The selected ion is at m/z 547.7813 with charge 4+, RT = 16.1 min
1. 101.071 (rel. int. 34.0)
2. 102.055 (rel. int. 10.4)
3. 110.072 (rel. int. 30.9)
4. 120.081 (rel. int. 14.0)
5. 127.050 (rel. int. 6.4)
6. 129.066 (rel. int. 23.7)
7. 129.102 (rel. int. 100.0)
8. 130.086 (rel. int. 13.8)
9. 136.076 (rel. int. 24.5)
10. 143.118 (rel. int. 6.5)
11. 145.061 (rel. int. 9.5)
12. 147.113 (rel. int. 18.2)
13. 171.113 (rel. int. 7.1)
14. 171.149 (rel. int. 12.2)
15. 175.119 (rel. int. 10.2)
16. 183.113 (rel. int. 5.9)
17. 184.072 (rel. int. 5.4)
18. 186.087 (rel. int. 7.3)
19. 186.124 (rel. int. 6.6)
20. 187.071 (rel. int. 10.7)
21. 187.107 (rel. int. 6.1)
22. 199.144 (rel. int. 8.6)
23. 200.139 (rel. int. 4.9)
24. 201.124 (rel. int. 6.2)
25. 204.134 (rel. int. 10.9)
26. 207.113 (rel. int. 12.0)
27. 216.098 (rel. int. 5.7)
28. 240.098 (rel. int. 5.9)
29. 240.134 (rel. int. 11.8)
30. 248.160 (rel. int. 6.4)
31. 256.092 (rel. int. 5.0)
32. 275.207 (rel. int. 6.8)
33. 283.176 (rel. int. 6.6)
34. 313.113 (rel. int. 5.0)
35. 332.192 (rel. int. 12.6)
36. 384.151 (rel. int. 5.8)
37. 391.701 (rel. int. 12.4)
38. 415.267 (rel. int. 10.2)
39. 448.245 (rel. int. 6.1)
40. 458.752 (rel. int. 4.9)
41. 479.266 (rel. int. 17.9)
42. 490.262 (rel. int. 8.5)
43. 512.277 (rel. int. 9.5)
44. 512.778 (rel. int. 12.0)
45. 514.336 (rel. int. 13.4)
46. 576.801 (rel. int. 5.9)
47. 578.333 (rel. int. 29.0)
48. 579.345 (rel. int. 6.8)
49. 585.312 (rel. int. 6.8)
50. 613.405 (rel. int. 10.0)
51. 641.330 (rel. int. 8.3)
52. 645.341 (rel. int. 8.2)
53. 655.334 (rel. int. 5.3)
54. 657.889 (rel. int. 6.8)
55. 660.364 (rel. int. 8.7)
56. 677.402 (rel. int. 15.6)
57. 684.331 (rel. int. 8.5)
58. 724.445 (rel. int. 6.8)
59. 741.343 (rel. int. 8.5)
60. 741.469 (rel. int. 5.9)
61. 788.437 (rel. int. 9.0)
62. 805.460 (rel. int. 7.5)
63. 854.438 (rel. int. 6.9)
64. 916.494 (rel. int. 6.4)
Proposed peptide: AGSGEGPGKAGSEGLQQVVGM[Oxidation]KK [very high]
PTMs: oxidation on M21
Molecular formula: C90H154N28O33S
Monoisotopic mass: 2187.0954 Da
Share of listed intensity explained: 49%
Bonds covered: 9 of 22
From protein: Immunity-related GTPase family Q protein (IRGQ, Q8WZA9)
Protein's organism: Homo sapiens
Peak labels: 101.071 is a2+ | 102.055 is imm. E | 129.066 is b2+ | 129.102 is y1-H2O+ | 130.086 is y1-NH3+ | 147.113 is y1+ | 216.098 is b3+ | 240.134 is y4++ | 275.207 is y2+ | 283.176 is int PGK | 384.151 is b5-H2O+ | 415.267 is y4-CH4SO+ | 458.752 is y8-NH3++ | 479.266 is y4+ | 514.336 is y5-CH4SO+ | 578.333 is y5+ | 613.405 is y6-CH4SO+ | 677.402 is y6+ | 788.437 is y15++ | 805.460 is y7+ | 916.494 is y8-NH3+

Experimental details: The sample was prepared from Homo sapiens. Peptides were produced with trypsin as the protease. The data were collected using HCD fragmentation.